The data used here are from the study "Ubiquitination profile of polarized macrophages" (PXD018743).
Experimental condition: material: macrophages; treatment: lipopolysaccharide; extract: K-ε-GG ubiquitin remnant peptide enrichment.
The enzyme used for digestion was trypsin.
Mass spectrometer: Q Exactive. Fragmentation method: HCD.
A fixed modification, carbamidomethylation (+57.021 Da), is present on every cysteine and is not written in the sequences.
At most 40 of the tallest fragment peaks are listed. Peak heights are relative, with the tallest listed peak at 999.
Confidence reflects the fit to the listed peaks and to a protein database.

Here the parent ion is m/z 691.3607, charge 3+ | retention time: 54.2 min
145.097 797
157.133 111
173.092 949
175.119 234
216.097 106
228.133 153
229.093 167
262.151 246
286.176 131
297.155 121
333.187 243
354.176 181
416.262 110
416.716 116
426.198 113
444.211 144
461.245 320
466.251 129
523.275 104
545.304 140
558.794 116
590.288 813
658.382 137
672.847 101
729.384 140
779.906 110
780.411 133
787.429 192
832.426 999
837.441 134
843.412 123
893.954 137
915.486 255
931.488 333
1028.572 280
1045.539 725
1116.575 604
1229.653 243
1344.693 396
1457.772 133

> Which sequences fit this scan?
TALNNTLDLANVK[+114.0429]EQASR
Confidence in the match: high
Lower-ranked matches: none found

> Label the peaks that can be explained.
145.10 (a2), 173.09 (b2), 175.12 (y1), 216.10 (internal-NT), 228.13 (internal-LN), 229.09 (internal-NN), 262.15 (y2), 286.18 (b3), 333.19 (y3), 416.72 (y6^2), 444.21 (internal-NTLD), 461.25 (y4), 466.25 (y7^2), 523.28 (y8^2), 558.79 (y9^2), 590.29 (y5), 672.85 (y11^2), 729.38 (y12^2), 779.91 (y13^2), 780.41 (y13^2 13C), 832.43 (y6), 843.41 (b8), 893.95 (y15^2), 931.49 (y7), 1045.54 (y8), 1116.58 (y9), 1229.65 (y10), 1344.69 (y11), 1457.77 (y12)

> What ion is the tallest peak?
m/z 832.426 represents y6, namely the last 6 residues (KEQASR), charge 1+.

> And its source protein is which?
WASH complex subunit 5 (Washc5, Q8C2E7), residues 312 to 329.

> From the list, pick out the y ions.
y1, y2, y3, y4, y5, y6, y7, y8, y9, y10, y11, y12, y13 and y15.

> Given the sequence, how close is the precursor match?
Against the calculated m/z of 691.3625, the error is -2.7 ppm.